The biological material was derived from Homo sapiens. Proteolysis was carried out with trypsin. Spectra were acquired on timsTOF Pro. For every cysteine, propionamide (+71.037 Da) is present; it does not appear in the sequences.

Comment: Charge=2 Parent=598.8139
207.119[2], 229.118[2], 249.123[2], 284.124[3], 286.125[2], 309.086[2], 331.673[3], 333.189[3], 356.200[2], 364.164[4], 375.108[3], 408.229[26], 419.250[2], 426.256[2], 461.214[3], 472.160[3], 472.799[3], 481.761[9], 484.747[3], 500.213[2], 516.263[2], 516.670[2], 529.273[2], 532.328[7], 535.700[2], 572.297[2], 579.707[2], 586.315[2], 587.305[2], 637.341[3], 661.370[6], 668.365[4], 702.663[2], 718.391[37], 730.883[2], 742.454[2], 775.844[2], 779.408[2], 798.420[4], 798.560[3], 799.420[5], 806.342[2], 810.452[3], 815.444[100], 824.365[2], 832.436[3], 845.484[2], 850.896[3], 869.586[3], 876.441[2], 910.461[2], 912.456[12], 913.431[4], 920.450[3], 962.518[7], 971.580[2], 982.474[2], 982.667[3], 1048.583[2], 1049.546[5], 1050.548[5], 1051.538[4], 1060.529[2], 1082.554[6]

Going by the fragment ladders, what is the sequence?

The neutral mass calculated from the precursor m/z 598.8139 and charge 2+ is 1195.613 Da.

With water plus a proton (19.018) as the starting point, the y ladder from the C-terminus reads:
y? 532.328: +513.310 = an unread stretch
y? 661.370: +129.042 = E
y? 718.391: +57.021 = G
y? 815.444: +97.053 = P
y? 962.518: +147.074 = F
y? 1049.546: +87.028 = S
Taking the last y ion from MH+ leaves 147.07 = F

Reading, N- to C-terminus: FSFPGE(513.310 Da) (unresolved stretches are given as masses).

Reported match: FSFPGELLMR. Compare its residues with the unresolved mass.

513.310: LLMR, 513.310 by calculation
The whole peptide comes to 1195.606 Da, against 1195.613 measured.

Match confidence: 99%
Fragment matches:
- int PGE, 284.12
- b(3)-H2O+, 364.16
- y(7)++, 408.23
- b(4)-H2O+, 461.21
- y(8)++, 481.76
- y(4)+, 532.33
- y(5)+, 661.37
- y(6)+, 718.39
- y(7)-NH3+, 798.42
- y(7)+, 815.44
- y(8)+, 962.52
- y(9)+, 1049.55
- y(9)+ 13C, 1050.55